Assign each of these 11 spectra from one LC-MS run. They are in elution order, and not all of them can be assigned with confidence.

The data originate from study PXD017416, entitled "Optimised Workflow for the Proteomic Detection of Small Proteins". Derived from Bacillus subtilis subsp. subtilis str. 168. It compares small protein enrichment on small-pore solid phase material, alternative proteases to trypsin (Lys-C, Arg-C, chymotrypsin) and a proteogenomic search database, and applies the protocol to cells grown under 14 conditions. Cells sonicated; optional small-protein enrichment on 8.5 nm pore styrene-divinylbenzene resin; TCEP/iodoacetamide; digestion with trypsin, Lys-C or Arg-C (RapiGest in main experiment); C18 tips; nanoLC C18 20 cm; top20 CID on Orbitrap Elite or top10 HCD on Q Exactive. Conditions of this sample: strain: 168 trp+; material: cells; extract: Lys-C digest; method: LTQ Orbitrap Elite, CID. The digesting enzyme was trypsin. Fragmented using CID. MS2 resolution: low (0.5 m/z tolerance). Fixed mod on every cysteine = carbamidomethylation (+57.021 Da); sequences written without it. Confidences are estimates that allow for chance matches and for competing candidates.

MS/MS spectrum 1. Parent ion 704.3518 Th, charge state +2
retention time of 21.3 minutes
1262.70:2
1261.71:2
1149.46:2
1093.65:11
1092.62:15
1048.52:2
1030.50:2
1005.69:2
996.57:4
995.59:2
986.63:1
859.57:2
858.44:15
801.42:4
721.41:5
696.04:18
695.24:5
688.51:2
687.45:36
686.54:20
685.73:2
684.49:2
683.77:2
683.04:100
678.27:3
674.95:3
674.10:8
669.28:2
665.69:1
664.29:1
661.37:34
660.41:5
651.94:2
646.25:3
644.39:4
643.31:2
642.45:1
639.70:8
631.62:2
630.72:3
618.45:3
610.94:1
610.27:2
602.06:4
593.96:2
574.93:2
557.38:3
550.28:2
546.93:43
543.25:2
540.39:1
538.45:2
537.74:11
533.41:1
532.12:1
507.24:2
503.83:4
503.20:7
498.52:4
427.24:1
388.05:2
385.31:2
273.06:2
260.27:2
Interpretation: [Carbamyl]-SGQPHGNPGTATLK
Probability correct: 0.80
Assigned peaks: 498.52 is y10 2+, 537.74 is y11-H2O 2+, 546.93 is y11 2+, 687.45 is y7, 688.51 is y7 isotope, 721.41 is b7, 858.44 is y9, 859.57 is y9 isotope, 1092.62 is y11, 1093.65 is y11 isotope

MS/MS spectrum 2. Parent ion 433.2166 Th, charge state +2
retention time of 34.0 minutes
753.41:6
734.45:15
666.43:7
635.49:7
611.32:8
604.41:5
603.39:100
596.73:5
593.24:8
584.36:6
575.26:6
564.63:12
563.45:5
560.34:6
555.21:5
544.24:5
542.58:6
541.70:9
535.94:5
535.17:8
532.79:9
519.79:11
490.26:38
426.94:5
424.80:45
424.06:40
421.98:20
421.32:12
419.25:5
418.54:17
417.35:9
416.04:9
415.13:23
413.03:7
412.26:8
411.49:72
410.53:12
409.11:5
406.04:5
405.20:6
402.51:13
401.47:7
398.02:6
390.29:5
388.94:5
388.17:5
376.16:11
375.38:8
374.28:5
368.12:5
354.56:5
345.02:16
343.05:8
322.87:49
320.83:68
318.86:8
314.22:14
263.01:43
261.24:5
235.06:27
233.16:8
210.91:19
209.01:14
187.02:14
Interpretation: MMIDGK[Carbamyl]K
Probability correct: 0.65
Could also be: MMIDSLR (confidence 0.20)
The fragments do not clearly separate these candidates.
Assigned peaks, taking the likeliest candidate: 235.06 is a2, 263.01 is b2, 375.38 is y3, 376.16 is b3, 424.06 is p-H2O 2+, 490.26 is y4, 603.39 is y5, 604.41 is y5 isotope, 734.45 is y6

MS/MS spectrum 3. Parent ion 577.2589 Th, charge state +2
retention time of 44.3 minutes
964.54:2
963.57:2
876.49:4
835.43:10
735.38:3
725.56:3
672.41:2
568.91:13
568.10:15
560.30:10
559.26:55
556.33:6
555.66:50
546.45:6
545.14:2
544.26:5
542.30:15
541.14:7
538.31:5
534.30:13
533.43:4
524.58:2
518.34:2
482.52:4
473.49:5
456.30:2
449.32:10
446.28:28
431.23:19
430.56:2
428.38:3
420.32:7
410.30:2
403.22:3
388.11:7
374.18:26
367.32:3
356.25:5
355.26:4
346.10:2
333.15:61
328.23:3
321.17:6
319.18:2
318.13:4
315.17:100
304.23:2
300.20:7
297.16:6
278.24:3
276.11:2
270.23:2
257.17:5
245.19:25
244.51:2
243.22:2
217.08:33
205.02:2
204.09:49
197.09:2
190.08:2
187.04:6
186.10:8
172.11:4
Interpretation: [Carbamyl]-FQYQHEMK
Probability correct: 0.40
Assigned peaks: 278.24 is y2, 374.18 is b5 2+, 544.26 is y4, 545.14 is y4 isotope, 568.10 is p-H2O 2+, 672.41 is y5, 835.43 is y6, 876.49 is b6, 963.57 is y7

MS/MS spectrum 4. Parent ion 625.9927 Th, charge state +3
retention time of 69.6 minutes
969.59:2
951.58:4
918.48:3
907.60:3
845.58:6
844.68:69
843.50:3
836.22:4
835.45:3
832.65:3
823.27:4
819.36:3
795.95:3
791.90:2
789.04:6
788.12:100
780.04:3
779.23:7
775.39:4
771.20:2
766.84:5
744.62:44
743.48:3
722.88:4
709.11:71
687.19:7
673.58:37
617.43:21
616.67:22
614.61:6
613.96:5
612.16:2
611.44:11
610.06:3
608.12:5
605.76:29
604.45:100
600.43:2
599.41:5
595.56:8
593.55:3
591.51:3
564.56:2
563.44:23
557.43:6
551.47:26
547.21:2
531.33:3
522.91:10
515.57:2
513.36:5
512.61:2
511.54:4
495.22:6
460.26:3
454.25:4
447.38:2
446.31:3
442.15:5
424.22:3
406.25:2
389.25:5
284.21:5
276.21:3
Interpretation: unassigned

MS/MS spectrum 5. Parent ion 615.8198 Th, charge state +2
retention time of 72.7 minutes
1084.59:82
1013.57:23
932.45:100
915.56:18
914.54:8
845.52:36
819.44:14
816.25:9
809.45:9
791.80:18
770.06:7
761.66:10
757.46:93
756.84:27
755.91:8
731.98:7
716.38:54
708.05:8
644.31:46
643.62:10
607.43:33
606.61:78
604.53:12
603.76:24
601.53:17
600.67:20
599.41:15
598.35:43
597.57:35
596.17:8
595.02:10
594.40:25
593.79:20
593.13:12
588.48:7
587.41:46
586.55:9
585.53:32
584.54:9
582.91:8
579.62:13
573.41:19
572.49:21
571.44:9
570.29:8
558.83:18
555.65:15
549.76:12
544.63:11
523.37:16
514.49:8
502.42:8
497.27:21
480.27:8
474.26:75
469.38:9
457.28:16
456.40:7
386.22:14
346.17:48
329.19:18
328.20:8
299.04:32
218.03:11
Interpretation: [Carbamyl]-AAISEEIQQAK
Probability correct: 0.90
Error: -0.1 ppm
Matched intensity: 56%
Bonds covered: 10 of 10
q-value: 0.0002
Source protein: 5-methyltetrahydropteroyltriglutamate--homocysteine methyltransferase (metE, P80877)
Assigned peaks: 218.03 is y2, 328.20 is y3-H2O, 329.19 is y3-NH3, 346.17 is y3, 386.22 is b4, 456.40 is y4-H2O, 457.28 is y4-NH3, 474.26 is y4, 497.27 is b5-H2O, 514.49 is y9-H2O 2+, 523.37 is y9 2+, 558.83 is y10 2+, 587.41 is y5, 588.48 is y5 isotope, 606.61 is p-H2O 2+, 644.31 is b6, 716.38 is y6, 757.46 is b7, 845.52 is y7, 914.54 is y8-H2O, 932.45 is y8, 1013.57 is b9, 1084.59 is b10

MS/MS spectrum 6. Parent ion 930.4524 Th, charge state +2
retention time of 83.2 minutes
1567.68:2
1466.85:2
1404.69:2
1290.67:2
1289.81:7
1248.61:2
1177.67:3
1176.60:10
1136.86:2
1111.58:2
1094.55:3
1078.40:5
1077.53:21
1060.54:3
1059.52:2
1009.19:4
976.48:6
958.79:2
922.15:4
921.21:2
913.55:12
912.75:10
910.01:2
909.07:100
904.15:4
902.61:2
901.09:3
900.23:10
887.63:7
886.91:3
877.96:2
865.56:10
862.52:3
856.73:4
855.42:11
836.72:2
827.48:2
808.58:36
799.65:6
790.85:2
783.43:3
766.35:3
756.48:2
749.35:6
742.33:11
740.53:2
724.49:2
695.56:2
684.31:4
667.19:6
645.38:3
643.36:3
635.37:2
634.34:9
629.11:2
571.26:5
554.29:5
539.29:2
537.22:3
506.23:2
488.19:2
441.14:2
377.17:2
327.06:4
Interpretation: [Carbamyl]-SNPNDLVTNIDKETEK
Probability correct: 0.80
Assigned peaks: 377.17 is y3, 506.23 is y4, 554.29 is b5-NH3, 571.26 is b5, 634.34 is y5, 635.37 is y5 isotope, 645.38 is y11 2+, 667.19 is b6-NH3, 684.31 is b6, 742.33 is b13 2+, 749.35 is y6, 766.35 is b7-NH3, 783.43 is b7, 808.58 is y14 2+, 862.52 is y7, 865.56 is y15 2+, 976.48 is y8, 1059.52 is y9-H2O, 1060.54 is y9-NH3, 1077.53 is y9, 1078.40 is y9 isotope, 1094.55 is b10-NH3, 1111.58 is b10, 1176.60 is y10, 1177.67 is y10 isotope, 1289.81 is y11, 1290.67 is y11 isotope, 1567.68 is b14-NH3

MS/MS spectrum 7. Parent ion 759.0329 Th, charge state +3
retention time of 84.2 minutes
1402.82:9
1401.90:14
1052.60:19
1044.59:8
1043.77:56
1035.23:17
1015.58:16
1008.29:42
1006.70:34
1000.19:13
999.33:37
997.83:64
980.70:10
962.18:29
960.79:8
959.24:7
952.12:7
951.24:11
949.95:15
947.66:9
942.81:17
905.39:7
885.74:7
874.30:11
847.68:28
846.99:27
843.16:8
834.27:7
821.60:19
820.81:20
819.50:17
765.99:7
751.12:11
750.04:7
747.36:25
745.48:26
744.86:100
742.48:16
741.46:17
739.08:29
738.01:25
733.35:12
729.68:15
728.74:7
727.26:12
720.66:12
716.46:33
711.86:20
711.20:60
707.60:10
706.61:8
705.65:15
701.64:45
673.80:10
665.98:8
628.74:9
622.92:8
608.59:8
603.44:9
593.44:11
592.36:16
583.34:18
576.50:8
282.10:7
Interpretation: [Carbamyl]-THADDYKPEDLQNISSSIAK
Probability correct: 0.75
Assigned peaks: 282.10 is b2, 583.34 is b5, 592.36 is y6, 603.44 is y16 3+, 608.59 is b10 2+, 701.64 is y13 2+, 711.20 is y19 3+, 728.74 is b12 2+, 819.50 is y8, 846.99 is y15 2+, 874.30 is b7, 885.74 is b15 2+, 947.66 is y9, 962.18 is y17 2+, 997.83 is y18 2+, 1401.90 is y13, 1402.82 is y13 isotope

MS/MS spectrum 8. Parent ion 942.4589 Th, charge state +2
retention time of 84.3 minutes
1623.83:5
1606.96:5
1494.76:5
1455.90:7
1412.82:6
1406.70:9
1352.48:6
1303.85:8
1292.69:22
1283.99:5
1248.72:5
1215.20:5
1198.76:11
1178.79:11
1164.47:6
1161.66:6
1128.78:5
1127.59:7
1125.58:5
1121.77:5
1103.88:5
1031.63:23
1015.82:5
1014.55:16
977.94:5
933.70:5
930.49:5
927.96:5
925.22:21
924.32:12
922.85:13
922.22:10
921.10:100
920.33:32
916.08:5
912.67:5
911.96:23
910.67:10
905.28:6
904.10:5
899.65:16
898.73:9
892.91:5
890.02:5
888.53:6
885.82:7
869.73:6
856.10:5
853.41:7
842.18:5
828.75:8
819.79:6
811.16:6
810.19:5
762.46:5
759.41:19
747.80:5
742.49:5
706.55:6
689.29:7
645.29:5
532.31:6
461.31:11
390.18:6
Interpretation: VEEAYNFTK[Carbamyl]NLAAEGGK
Probability correct: 0.90
Error: -1.5 ppm
Matched intensity: 32%
Bonds covered: 12 of 16
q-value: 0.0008
Source protein: Small ribosomal subunit protein uS2 (rpsB, P21464)
Assigned peaks: 390.18 is y4, 461.31 is y5, 532.31 is y6, 645.29 is y7, 689.29 is b6-NH3, 742.49 is y8-NH3, 759.41 is y8, 828.75 is y15 2+, 853.41 is b7, 912.67 is y9-H2O, 930.49 is y9, 933.70 is p-H2O 2+, 1014.55 is y10-NH3, 1031.63 is y10, 1125.58 is b9, 1161.66 is y11-NH3, 1178.79 is y11, 1292.69 is y12, 1406.70 is b12-NH3, 1455.90 is y13, 1494.76 is b13, 1623.83 is b14

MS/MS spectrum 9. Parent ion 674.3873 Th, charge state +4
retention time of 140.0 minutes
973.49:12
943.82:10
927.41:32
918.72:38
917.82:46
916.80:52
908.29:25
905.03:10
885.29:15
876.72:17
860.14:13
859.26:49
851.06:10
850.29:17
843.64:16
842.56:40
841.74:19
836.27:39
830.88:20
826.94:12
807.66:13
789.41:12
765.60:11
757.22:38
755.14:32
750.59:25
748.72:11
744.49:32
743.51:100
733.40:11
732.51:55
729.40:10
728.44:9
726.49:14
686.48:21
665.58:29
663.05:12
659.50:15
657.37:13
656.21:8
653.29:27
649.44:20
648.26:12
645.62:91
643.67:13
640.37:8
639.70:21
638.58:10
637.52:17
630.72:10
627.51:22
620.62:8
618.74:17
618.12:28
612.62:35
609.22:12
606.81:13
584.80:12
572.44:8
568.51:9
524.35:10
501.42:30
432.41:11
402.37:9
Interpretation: [Carbamyl]-KPAALIILDGFGLRNETVGNAVALAK
Probability correct: 0.45
Could also be: K[Carbamyl]PAALIILDGFGLRNETVGNAVALAK (confidence 0.35)
The doubt is over which residue is modified.
Assigned peaks, taking the likeliest candidate: 402.37 is y4, 432.41 is b8 2+, 501.42 is y5, 524.35 is b5, 572.44 is y6, 637.52 is b6, 686.48 is y7, 728.44 is y14 2+, 732.51 is b7-H2O or b21 3+, 743.51 is y8, 744.49 is y8 isotope, 750.59 is b7, 755.14 is b14 2+, 757.22 is y15 2+, 842.56 is y9, 843.64 is y9 isotope, 859.26 is y17 2+, 876.72 is b16 2+, 916.80 is y18 2+, 927.41 is b17 2+

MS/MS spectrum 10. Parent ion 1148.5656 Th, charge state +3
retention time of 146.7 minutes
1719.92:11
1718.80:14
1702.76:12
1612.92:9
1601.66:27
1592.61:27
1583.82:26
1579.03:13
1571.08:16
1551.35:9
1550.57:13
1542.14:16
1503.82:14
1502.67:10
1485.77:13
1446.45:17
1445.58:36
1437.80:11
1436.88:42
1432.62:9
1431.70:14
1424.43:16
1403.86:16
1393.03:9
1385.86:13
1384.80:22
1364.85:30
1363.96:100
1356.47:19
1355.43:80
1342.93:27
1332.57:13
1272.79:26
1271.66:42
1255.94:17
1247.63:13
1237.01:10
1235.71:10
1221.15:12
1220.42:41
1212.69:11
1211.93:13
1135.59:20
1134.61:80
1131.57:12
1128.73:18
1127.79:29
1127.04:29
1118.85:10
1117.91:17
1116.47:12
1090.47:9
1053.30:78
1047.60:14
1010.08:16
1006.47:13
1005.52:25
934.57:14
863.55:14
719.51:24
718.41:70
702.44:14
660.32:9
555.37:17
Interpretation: [Carbamyl]-EDERSPLGYELAVTDIEVIHEATDYPITPK
Probability correct: 0.75
Assigned peaks: 555.37 is y5, 660.32 is b5, 702.44 is b12 2+, 718.41 is y6, 719.51 is y6 isotope, 863.55 is y15 2+, 934.57 is y8, 1005.52 is y9, 1006.47 is y9 isotope, 1010.08 is y27 3+, 1053.30 is y28 3+, 1090.47 is b9, 1134.61 is y10, 1135.59 is y10 isotope, 1220.42 is b21 2+, 1255.94 is b22 2+, 1271.66 is y11, 1272.79 is y11 isotope, 1332.57 is b11, 1363.96 is b24 2+, 1384.80 is y12, 1385.86 is y12 isotope, 1393.03 is y25 2+, 1445.58 is b25 2+, 1502.67 is b13, 1550.57 is b27 2+, 1579.03 is y28 2+, 1612.92 is y14, 1718.80 is b15, 1719.92 is b15 isotope

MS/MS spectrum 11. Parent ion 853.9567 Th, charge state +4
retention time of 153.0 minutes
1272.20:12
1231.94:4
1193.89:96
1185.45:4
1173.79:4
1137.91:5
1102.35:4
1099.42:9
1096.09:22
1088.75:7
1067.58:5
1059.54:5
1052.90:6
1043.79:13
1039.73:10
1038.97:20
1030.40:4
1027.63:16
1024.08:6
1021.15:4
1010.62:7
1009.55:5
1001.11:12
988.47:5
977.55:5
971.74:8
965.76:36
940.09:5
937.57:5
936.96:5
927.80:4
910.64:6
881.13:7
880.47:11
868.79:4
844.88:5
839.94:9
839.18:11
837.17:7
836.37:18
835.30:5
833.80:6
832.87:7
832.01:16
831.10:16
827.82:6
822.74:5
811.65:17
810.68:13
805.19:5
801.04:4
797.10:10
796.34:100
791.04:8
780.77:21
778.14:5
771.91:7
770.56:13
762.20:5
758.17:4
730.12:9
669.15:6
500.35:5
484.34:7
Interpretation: [Carbamyl]-GIAQAANTTGVPVIFGIVTTENIEQAIERAGTK
Probability correct: 0.70
Assigned peaks: 484.34 is b5, 730.12 is y13 2+, 770.56 is b8, 796.34 is y22 3+, 831.10 is y15 2+, 880.47 is y16 2+, 936.96 is y17 2+, 965.76 is y18 2+, 1001.11 is y29 3+, 1009.55 is b11-H2O, 1027.63 is b11, 1038.97 is y19 2+, 1043.79 is y30 3+, 1096.09 is y20 2+, 1193.89 is y22 2+